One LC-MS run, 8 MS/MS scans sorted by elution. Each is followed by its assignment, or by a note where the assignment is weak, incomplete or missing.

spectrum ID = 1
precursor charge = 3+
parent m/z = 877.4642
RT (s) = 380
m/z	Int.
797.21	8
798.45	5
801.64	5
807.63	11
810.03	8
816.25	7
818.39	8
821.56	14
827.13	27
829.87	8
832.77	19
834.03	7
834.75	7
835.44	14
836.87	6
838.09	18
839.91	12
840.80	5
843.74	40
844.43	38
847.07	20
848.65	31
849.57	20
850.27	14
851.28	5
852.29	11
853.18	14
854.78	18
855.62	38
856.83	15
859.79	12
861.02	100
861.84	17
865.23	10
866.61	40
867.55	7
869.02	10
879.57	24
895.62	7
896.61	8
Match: no confident match

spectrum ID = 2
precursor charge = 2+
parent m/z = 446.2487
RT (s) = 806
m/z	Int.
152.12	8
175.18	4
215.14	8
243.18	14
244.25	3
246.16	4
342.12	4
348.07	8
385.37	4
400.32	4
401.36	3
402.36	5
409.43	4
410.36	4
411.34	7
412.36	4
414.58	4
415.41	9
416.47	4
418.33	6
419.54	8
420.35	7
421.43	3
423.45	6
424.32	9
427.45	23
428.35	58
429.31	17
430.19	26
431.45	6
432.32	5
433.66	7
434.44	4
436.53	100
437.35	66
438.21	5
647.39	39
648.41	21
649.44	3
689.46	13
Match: TTSATAIAR 40%; none of these 60%
What each peak is:
mz,ion
246.16,y2+
342.12,y3-NH3+
430.19,y4+
689.46,y7+

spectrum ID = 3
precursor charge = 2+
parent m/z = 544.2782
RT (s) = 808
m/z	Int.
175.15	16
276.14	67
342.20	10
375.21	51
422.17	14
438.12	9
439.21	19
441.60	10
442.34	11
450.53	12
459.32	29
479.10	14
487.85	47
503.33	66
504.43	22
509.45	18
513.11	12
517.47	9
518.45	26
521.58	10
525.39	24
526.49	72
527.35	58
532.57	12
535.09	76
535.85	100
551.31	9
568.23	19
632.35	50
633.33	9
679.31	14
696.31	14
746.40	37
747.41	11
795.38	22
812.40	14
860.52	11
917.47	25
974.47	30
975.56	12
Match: unidentified

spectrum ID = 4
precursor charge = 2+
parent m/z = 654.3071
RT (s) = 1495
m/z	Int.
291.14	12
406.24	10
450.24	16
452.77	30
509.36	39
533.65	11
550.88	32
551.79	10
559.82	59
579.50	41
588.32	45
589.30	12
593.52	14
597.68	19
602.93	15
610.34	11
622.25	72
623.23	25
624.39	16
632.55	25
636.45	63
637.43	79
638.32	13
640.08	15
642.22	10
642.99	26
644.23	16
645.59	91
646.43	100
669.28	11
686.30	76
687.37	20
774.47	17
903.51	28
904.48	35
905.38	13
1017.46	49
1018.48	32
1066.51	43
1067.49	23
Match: unassigned

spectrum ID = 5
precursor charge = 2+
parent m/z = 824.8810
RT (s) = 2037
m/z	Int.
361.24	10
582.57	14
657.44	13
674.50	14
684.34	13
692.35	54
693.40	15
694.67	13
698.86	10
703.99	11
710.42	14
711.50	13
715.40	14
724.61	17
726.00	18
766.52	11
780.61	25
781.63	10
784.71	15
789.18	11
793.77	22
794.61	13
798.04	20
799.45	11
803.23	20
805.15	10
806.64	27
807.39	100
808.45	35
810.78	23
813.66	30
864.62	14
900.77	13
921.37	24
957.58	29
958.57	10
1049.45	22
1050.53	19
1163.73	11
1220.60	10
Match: SLTQGLGAGGDPSM(ox)GER 99%
What each peak is:
mz,ion
361.24,y3+
657.44,b7+
674.50,y14++
692.35,y6+
693.40,y6+ iso1
710.42,b8-H2O+
807.39,y7+
808.45,y7+ iso1
921.37,y9+
957.58,b11+
958.57,b11+ iso1
1049.45,y11+

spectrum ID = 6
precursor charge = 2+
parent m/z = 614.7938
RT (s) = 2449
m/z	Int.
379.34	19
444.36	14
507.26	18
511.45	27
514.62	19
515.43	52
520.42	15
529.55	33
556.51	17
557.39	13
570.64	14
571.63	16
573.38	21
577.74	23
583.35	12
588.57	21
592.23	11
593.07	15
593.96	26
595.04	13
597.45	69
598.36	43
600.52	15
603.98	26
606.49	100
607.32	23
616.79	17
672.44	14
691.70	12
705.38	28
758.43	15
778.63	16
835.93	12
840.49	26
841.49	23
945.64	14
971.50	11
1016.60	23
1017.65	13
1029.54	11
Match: SLGMGYIQGM(ox)R 85%; none of these 15%
What each peak is:
mz,ion
379.34,y3+
507.26,y4+
571.63,y10++
840.49,y7+
971.50,y8+

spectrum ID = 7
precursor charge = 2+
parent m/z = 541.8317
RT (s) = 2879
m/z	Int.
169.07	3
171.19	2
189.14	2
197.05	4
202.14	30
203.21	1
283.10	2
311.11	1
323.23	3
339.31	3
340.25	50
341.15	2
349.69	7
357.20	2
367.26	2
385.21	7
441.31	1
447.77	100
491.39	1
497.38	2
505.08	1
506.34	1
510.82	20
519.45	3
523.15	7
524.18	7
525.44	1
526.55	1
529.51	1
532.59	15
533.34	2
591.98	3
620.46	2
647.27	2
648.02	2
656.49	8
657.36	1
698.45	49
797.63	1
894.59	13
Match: TSPVPVLTIR 85%; none of these 15%
What each peak is:
mz,ion
349.69,y6++
357.20,a4+
385.21,b4+
447.77,y8++
532.59,precursor-H2O++
698.45,y6+
894.59,y8+

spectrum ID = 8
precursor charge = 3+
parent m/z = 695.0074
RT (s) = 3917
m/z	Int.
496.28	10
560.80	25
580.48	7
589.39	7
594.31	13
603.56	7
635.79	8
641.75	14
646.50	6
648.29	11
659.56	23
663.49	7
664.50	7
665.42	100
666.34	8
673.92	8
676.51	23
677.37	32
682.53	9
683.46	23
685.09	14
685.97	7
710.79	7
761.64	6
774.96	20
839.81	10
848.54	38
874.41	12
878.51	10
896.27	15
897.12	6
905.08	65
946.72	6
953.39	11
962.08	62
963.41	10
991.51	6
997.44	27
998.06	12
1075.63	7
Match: unknown

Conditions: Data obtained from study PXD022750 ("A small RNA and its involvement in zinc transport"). Biological source: Haloferax volcanii. Experimental condition: strain: H66; genotype: wild type; material: cells; extract: cytosolic fraction; medium: Hv-Ca medium with uracil; time: exponential phase (OD650 0.6-0.74). The proteins underwent trypsin digestion. For these measurements the instrument was LTQ Orbitrap Velos and fragmentation was done by CID. Low-resolution MS/MS; allow 0.5 m/z on fragment masses.